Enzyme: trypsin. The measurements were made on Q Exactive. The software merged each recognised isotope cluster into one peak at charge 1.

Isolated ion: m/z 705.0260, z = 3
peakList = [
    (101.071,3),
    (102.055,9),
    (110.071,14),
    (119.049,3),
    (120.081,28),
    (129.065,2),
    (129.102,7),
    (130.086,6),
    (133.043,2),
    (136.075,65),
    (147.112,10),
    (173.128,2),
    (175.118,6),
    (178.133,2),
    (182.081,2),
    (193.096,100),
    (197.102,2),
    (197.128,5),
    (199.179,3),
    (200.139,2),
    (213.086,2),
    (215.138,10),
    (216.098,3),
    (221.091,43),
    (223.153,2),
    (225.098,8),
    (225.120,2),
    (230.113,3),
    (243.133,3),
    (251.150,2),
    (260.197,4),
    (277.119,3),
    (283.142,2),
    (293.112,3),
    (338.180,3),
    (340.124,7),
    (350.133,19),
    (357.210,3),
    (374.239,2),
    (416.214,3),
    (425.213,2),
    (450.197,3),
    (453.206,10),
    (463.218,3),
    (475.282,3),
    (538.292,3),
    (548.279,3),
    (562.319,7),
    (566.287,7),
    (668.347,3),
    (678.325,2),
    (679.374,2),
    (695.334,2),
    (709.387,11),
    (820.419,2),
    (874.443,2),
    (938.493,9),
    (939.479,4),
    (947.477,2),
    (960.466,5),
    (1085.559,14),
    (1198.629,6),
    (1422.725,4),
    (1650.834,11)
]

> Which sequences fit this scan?
GYEILDSHLFTQFSTNIK (confidence 0.99)

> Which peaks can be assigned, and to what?
101.071  immonium Q
102.055  immonium E
110.071  immonium H
120.081  immonium F
129.102  y1-H2O
130.086  y1-NH3
136.075  immonium Y
147.112  y1
193.096  a2
197.102  internal-SH-CO
215.138  internal-EI-CO
216.098  internal-TN
221.091  b2
223.153  internal-HL-CO
225.098  internal-SH
230.113  internal-TQ
243.133  internal-EI
251.150  internal-HL
260.197  y2
293.112  internal-YE
338.180  internal-SHL
340.124  internal-DSH
350.133  b3
357.210  y3-NH3
374.239  y3
416.214  internal-STNI
450.197  internal-FSTN
453.206  internal-LDSH
463.218  b4
475.282  y4
562.319  y5
668.347  y11(2+)
709.387  y6
820.419  y7-NH3
938.493  y8
1085.559  y9
1198.629  y10
1422.725  y12
1650.834  y14

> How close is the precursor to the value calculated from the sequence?
A theoretical m/z of 705.0249 puts the error at +1.6 ppm.

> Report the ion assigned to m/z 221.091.
Assignment for m/z 221.091: b2, i.e. the first 2 residues (GY), charge 1+.

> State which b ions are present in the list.
b2, b3 and b4.

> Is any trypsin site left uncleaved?
No site was missed.